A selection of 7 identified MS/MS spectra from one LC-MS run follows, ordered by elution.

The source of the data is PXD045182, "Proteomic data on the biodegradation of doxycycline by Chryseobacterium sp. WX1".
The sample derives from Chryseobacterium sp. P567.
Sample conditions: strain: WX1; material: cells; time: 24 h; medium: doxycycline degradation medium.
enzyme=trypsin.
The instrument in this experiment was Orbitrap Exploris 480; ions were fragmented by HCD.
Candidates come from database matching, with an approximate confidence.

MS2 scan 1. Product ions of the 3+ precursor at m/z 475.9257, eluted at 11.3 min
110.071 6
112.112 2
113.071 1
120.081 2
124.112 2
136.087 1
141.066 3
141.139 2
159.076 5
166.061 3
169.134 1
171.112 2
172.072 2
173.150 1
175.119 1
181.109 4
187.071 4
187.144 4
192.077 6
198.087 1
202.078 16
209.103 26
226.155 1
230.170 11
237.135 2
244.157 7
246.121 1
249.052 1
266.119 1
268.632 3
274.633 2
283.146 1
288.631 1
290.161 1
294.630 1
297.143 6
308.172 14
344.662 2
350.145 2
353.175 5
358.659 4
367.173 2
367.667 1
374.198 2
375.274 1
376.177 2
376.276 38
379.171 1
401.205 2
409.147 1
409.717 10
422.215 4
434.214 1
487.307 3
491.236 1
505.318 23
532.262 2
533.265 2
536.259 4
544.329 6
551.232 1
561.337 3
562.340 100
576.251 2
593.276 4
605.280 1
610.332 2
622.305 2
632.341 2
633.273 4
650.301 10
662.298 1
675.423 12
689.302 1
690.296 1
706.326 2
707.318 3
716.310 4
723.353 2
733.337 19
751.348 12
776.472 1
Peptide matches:
  AHVNNGGTLGEK[+229.1629] (0.99)
Modifications: a TMT 6/10/11-plex tag on K12; Formula: C57[13C]4H101N18[15N]O20; Order taken from the database: A1-H2
Fragment ions:
- y1, 376.28
- y2, 505.32
- y3, 562.34
- y4, 675.42
- y5, 776.47
- b2, 209.10
- b3, 308.17
- b4, 422.22
- b5, 536.26
- b5^2, 268.63
- b6, 593.28
- b6^2, 297.14
- b7, 650.30
- b8, 751.35
- b8^2, 376.18
- y2-H2O, 487.31
- y2-H2O^2, 244.16
- y3-H2O, 544.33
- b3-H2O, 290.16
- b6-NH3, 576.25
- b6-NH3^2, 288.63
- b7-NH3, 633.27
- b8-H2O, 733.34
- b8-H2O^2, 367.17
- b8-NH3^2, 367.67
- a2, 181.11
- a7, 622.31
- a8, 723.35
- int GT-H2O, 141.07
- int GT, 159.08
- int LG, 171.11
- int NG, 172.07
- int GE, 187.07
- int HV, 237.14
- int TLGE, 401.21
- imm. H, 110.07
- intact tag, 230.17

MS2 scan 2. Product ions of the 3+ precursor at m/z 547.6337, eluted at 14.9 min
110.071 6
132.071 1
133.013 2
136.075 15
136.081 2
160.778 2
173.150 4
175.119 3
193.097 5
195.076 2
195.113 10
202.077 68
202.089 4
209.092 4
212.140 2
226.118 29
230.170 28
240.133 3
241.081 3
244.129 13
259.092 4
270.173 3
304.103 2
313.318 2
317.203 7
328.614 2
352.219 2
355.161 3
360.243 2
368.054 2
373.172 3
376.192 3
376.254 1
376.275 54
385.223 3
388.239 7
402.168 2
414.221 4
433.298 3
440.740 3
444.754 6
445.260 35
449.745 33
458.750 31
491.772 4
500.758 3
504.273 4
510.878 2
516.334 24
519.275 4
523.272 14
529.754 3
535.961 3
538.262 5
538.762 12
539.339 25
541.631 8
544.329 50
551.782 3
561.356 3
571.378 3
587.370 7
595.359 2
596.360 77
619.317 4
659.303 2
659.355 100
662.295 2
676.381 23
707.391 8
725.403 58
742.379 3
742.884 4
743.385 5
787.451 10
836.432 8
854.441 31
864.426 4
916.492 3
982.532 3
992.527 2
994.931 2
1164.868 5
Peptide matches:
  SAGVDK[+229.1629]EEGYK[+229.1629] (0.98)
Modifications: a TMT 6/10/11-plex tag on K6 and a TMT 6/10/11-plex tag on K11; Formula: C66[13C]8H119N15[15N]2O24; Order taken from the database: S1-K6
Fragment ions:
- y1, 376.28
- y2, 539.34
- y2^2, 270.17
- y3, 596.36
- y4, 725.40
- y5, 854.44
- b6, 787.45
- b7, 916.49
- b7^2, 458.75
- b8^2, 523.27
- b9^2, 551.78
- y4-H2O, 707.39
- y5-H2O, 836.43
- b6-H2O^2, 385.22
- b7-H2O^2, 449.75
- parent-H2O^3, 541.63
- int EE-H2O, 241.08
- int EE, 259.09
- imm. Y, 136.08
- intact tag, 230.17

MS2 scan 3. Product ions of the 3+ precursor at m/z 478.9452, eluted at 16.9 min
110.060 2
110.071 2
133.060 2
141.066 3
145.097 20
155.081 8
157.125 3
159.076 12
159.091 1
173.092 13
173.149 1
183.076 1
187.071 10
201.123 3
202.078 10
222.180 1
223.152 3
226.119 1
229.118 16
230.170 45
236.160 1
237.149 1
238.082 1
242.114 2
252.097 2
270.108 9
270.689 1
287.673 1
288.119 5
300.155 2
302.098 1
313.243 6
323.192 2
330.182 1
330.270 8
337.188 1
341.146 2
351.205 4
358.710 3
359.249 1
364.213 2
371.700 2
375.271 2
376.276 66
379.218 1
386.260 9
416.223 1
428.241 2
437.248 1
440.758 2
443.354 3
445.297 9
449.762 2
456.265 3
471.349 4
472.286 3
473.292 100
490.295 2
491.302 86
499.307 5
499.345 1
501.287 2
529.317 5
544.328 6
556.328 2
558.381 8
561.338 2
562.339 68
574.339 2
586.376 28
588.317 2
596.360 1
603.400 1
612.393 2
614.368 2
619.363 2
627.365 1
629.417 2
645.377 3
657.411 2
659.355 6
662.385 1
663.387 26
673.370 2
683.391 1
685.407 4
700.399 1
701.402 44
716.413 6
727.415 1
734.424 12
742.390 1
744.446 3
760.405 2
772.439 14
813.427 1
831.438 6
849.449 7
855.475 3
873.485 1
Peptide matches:
  DK[+229.1629]IDATADK[+229.1629] (0.99)
Modifications: a TMT 6/10/11-plex tag on K2 and a TMT 6/10/11-plex tag on K9; Formula: C56[13C]8H109N13[15N]2O21; Order taken from the database: D1-K2
Fragment ions:
- y1, 376.28
- y2, 491.30
- y3, 562.34
- y4, 663.39
- y5, 734.42
- y6, 849.45
- b2, 473.29
- b2^2, 237.15
- b3, 586.38
- b4, 701.40
- b4^2, 351.21
- b5, 772.44
- b6, 873.49
- b6^2, 437.25
- y1-NH3, 359.25
- y3-H2O, 544.33
- y4-H2O, 645.38
- y4-H2O^2, 323.19
- y5-H2O, 716.41
- y5-H2O^2, 358.71
- y6-H2O, 831.44
- y6-H2O^2, 416.22
- b2-NH3, 456.27
- b4-H2O, 683.39
- b6-H2O, 855.48
- b6-H2O^2, 428.24
- a2, 445.30
- a3, 558.38
- a5, 744.45
- int AT-CO, 145.10
- int AT-H2O, 155.08
- int DA-CO, 159.08
- int AT, 173.09
- int DA, 187.07
- int ID-CO, 201.12
- int ID, 229.12
- int DAT-H2O, 270.11
- int DAT, 288.12
- int IDA, 300.16
- int K[+229.1629]I-CO, 443.35
- int K[+229.1629]I, 471.35
- int K[+229.1629]IDA, 657.41
- intact tag, 230.17

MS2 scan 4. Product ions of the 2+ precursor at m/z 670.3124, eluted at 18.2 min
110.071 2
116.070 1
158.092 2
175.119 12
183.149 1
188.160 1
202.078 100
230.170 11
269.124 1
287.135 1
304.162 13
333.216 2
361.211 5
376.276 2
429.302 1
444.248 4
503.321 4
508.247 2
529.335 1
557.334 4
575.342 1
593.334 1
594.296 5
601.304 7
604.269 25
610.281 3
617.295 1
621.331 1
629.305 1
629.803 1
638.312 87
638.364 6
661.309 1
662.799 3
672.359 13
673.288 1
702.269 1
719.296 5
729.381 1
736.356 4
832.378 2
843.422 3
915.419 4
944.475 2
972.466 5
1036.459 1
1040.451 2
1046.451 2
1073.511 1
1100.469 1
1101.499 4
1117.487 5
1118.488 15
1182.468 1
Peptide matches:
  [+229.1629]-MM[+15.9949]IN[+0.9840]GNEER (0.95)
Modifications: a TMT 6/10/11-plex tag on the N-terminus, oxidation on M2 and deamidation on N4; Formula: C50[13C]4H91N14[15N]O20S2; Order taken from the database: G5-E7
Fragment ions:
- y1, 175.12
- y2, 304.16
- y5, 604.27
- y6, 719.30
- y7, 832.38
- b1, 361.21
- b2, 508.25
- b3, 621.33
- b4, 736.36
- b7, 1036.46
- y1-NH3, 158.09
- y2-NH3, 287.14
- y6-NH3, 702.27
- y8-CH4SO, 915.42
- b2-CH4SO, 444.25
- b3-CH4SO, 557.33
- b4-CH4SO, 672.36
- b5-CH4SO, 729.38
- b6-CH4SO, 843.42
- b7-CH4SO, 972.47
- a1, 333.22
- a3, 593.33
- parent-CH4SO^2, 638.31
- parent-H2O^2, 661.31
- intact tag, 230.17

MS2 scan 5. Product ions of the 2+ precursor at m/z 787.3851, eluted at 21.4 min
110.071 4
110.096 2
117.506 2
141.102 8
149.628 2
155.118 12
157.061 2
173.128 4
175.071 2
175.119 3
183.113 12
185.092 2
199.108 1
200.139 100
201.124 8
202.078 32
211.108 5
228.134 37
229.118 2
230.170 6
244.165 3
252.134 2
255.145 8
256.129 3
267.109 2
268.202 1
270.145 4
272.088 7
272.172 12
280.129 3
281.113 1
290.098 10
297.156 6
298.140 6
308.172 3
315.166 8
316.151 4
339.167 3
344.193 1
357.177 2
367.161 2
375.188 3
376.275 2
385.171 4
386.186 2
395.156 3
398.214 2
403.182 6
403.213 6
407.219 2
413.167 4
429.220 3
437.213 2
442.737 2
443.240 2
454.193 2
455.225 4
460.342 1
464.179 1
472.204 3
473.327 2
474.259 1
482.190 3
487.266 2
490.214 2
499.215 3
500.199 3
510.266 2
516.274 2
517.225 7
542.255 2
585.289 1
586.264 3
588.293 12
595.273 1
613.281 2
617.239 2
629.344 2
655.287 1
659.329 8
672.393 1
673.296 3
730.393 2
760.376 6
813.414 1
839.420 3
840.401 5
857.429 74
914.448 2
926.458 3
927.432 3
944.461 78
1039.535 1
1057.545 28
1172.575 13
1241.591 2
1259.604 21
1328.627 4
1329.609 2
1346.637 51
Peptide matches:
  NISSDISPTAGQMPR (0.99)
Modifications: none; Formula: C64H108N20O24S; Order taken from the database: N1-I2, G11-Q12
Fragment ions:
- y1, 175.12
- y2, 272.17
- y3, 403.21
- y5, 588.29
- y6, 659.33
- y7, 760.38
- y8, 857.43
- y8^2, 429.22
- y9, 944.46
- y10, 1057.55
- y11, 1172.58
- y12, 1259.60
- y13, 1346.64
- b2, 228.13
- b3, 315.17
- b5, 517.23
- y2-NH3, 255.15
- y3-NH3, 386.19
- y8-H2O, 839.42
- y8-NH3, 840.40
- y9-H2O, 926.46
- y9-NH3, 927.43
- y10-H2O, 1039.54
- y12-H2O, 1241.59
- y13-H2O, 1328.63
- y13-NH3, 1329.61
- b2-NH3, 211.11
- b3-H2O, 297.16
- b3-NH3, 298.14
- b4-NH3, 385.17
- b5-H2O, 499.22
- b5-NH3, 500.20
- b6-NH3, 613.28
- a2, 200.14
- int SS-H2O, 157.06
- int IS-CO, 173.13
- int SS, 175.07
- int IS-H2O, 183.11
- int SP, 185.09
- int PT, 199.11
- int IS, 201.12
- int DI, 229.12
- int PTA-H2O, 252.13
- int PTA, 270.15
- int SSD-H2O, 272.09
- int SSD, 290.10
- int SDI, 316.15
- int SPTA, 357.18
- int ISSD, 403.18
- int PTAGQ, 455.23
- int PTAGQM, 586.26

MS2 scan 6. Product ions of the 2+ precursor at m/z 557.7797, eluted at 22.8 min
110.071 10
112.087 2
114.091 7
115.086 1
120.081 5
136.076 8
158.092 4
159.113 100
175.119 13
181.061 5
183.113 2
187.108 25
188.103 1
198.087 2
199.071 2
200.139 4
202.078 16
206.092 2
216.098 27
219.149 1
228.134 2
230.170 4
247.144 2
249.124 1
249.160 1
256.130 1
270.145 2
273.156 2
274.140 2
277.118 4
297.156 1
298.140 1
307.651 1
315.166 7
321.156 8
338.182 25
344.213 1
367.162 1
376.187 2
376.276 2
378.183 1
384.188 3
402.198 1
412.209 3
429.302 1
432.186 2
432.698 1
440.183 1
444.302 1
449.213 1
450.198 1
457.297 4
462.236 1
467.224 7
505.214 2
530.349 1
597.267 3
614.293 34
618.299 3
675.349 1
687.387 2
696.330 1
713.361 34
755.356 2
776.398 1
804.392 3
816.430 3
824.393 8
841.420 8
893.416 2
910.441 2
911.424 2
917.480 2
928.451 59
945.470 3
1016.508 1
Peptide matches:
  SVSQVFEYR (0.99)
Modifications: none; Formula: C50H75N13O16; Order taken from the database: S1-V2
Fragment ions:
- y1, 175.12
- y2, 338.18
- y3, 467.22
- y4, 614.29
- y4^2, 307.65
- y5, 713.36
- y6, 841.42
- y7, 928.45
- b2, 187.11
- b3, 274.14
- b4, 402.20
- y1-NH3, 158.09
- y2-NH3, 321.16
- y3-H2O, 449.21
- y3-NH3, 450.20
- y4-NH3, 597.27
- y5-NH3, 696.33
- y6-NH3, 824.39
- y6-H2O^2, 412.21
- y7-H2O, 910.44
- y7-NH3, 911.42
- b3-H2O, 256.13
- b4-H2O, 384.19
- a2, 159.11
- int SQ-CO, 188.10
- int SQ-H2O, 198.09
- int QV-CO, 200.14
- int SQ, 216.10
- int VF-CO, 219.15
- int QV, 228.13
- int VF, 247.14
- int FE-CO, 249.12
- int FE, 277.12
- int VSQ-H2O, 297.16
- int VSQ, 315.17
- int VFE, 376.19
- int FEY, 440.18
- int SQVF, 462.24
- imm. R-NH3, 112.09
- imm. F, 120.08
- imm. Y, 136.08

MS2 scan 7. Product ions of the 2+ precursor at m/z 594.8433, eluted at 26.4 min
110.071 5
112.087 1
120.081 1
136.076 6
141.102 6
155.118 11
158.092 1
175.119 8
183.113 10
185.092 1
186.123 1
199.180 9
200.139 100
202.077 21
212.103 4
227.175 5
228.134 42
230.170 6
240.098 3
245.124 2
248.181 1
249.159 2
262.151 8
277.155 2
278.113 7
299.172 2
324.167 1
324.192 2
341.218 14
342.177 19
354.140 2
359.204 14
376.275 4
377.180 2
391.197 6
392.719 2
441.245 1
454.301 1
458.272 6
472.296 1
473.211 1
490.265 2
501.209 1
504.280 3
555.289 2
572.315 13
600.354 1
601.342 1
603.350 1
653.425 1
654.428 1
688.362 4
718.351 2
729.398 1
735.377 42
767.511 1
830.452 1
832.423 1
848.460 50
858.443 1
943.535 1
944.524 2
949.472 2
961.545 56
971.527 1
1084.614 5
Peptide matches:
  NIIIYNVPSR (0.90)
Modifications: none; Formula: C54H89N15O15; Order taken from the database: N1-I2
Fragment ions:
- y1, 175.12
- y2, 262.15
- y3, 359.20
- y4, 458.27
- y5, 572.32
- y6, 735.38
- y7, 848.46
- y8, 961.55
- b2, 228.13
- b3, 341.22
- b4, 454.30
- y1-NH3, 158.09
- y2-NH3, 245.12
- y3-NH3, 342.18
- y4-NH3, 441.25
- y5-NH3, 555.29
- y6-NH3, 718.35
- y7-H2O, 830.45
- y8-H2O, 943.54
- y8-NH3, 944.52
- b3-NH3, 324.19
- a2, 200.14
- int PS, 185.09
- int II-CO, 199.18
- int II, 227.18
- int IY-CO, 249.16
- int IY, 277.16
- int YN, 278.11
- int YNV, 377.18
- int IYN, 391.20
- int IYNV, 490.27
- int IIYN, 504.28
- imm. R-NH3, 112.09
- imm. Y, 136.08